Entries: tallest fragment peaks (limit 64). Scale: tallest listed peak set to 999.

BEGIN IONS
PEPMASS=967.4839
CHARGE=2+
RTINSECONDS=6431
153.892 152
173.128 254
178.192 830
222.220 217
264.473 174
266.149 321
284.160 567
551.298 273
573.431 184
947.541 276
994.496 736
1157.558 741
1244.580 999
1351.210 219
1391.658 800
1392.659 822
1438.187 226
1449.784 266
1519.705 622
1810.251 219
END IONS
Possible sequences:
* LTSIQFSYNTDITQFR [very likely, 90%]
Mods: none | Calculated mass: 1932.9581 Da | Error: -2.5 ppm | Matched intensity: 62% | Cleavages seen: 6 of 15 | Source protein: GPI ethanolamine phosphate transferase 1 (PIGN, O95427) | Observed mass: 1932.953 Da | Stretches of unproven order: L1-I4, N9-I12, T13-R16
Ion assignments: b3-H2O = 284.160 | y4 = 551.298 | y8 = 994.496 | y9 = 1157.558 | y10 = 1244.580 | y11 = 1391.658 | y11 iso1 = 1392.659 | y12 = 1519.705

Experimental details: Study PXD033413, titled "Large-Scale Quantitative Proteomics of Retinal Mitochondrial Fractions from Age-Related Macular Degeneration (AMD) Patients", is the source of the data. Source organism: Homo sapiens. Sample conditions: material: retinal pigment epithelium, organelle-enriched fraction; clinical group: no AMD (Minnesota Grading System stage 1). Proteins were proteolysed with trypsin. Which instrument? Orbitrap Fusion Lumos.